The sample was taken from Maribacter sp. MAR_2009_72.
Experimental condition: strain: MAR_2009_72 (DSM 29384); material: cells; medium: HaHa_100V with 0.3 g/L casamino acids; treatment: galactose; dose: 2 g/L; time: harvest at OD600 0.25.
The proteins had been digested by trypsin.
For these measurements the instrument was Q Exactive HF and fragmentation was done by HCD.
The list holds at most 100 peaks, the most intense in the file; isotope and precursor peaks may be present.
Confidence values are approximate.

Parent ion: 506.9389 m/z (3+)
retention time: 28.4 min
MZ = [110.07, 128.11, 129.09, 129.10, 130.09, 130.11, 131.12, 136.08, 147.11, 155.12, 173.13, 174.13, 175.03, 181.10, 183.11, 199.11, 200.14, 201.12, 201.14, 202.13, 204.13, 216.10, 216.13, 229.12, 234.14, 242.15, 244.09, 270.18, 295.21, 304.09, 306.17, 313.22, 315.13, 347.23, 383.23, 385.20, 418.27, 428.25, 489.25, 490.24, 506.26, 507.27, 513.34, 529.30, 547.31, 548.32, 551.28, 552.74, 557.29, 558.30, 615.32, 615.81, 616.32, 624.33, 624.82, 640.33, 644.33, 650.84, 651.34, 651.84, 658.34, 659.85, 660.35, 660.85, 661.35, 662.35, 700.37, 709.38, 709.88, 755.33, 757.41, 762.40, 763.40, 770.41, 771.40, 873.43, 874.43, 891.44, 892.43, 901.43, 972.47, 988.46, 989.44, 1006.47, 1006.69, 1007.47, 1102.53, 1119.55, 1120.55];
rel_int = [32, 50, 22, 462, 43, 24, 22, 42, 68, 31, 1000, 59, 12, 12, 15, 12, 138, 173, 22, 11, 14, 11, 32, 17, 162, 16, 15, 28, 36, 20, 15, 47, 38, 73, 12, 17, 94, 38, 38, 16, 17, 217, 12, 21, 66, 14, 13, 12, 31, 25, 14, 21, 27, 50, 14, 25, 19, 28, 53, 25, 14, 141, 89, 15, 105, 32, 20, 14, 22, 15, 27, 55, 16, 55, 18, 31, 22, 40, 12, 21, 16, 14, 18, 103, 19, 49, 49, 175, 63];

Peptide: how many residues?
14 residues in total.

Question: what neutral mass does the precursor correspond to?
A neutral mass of 1517.795 Da follows from (m/z − 1.00728) × 3.

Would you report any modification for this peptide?
No.

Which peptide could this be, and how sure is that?
1) TVAKLDETNEALSK	high

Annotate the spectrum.
147.11	y1
234.14	y2
347.23	y3
418.27	y4
547.31	y5
661.35	y6
762.40	y7
891.44	y8
1006.47	y9
1119.55	y10
624.33	y11²⁺
659.85	y12²⁺
709.38	y13²⁺
201.12	b2
513.34	b5
757.41	b7
551.28	b10²⁺
129.10	y1-H2O
130.09	y1-NH3
216.13	y2-H2O
529.30	y5-H2O
644.33	y6-NH3
873.43	y8-H2O
988.46	y9-H2O
989.44	y9-NH3
1102.53	y10-NH3
615.32	y11-H2O²⁺
615.81	y11-NH3²⁺
650.84	y12-H2O²⁺
651.34	y12-NH3²⁺
700.37	y13-H2O²⁺
183.11	b2-H2O
173.13	a2
200.14	internal AK
216.10	internal TN
229.12	internal LD
244.09	internal NE
313.22	internal AKL
315.13	internal NEA
428.25	internal AKLD
130.11	y1-H2O isotope
174.13	a2 isotope
201.14	internal AK isotope
202.13	b2 isotope
651.84	y12-NH3²⁺ isotope
660.35	y12²⁺ isotope
660.85	y12²⁺ 2nd isotope
662.35	y6 isotope
709.88	y13²⁺ isotope
763.40	y7 isotope
892.43	y8 isotope
1007.47	y9 isotope
1120.55	y10 isotope

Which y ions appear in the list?
y1, y2, y3, y4, y5, y6, y7, y8, y9, y10, y11, y12 and y13.